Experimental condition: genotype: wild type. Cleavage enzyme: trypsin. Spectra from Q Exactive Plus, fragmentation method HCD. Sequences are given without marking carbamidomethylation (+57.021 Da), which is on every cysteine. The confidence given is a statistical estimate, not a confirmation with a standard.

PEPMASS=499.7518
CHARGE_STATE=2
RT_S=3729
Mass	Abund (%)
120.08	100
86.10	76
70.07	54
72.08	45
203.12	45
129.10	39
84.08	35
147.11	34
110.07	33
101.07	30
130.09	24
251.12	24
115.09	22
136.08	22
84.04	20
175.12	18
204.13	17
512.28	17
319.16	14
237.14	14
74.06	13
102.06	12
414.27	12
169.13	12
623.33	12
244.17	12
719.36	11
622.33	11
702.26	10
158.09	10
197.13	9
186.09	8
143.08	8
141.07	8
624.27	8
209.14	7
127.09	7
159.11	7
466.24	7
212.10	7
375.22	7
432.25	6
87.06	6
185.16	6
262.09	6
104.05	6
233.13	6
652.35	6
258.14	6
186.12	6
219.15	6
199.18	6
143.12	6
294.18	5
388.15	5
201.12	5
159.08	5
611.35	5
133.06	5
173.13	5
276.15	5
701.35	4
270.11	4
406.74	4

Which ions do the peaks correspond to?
{"147.11": "y1", "276.15": "y2", "375.22": "y3", "512.28": "y4", "611.35": "y5", "388.15": "b3", "129.10": "y1-H2O", "130.09": "y1-NH3", "258.14": "y2-H2O", "84.04": "a1", "72.08": "immonium V", "84.08": "immonium K-NH3", "101.07": "immonium Q", "102.06": "immonium E", "110.07": "immonium H", "120.08": "immonium F"}

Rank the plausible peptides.
[-17.0265]-QEFVHVEK (prob. 99%)

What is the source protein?
ArfGAP with dual PH domains 1 (Adap1, E9PY16), residues 116 to 123.

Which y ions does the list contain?
y1, y2, y3, y4 and y5.

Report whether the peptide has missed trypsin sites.
There are none.

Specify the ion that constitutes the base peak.
That's immonium F at m/z 120.08, in other words the immonium ion of phenylalanine.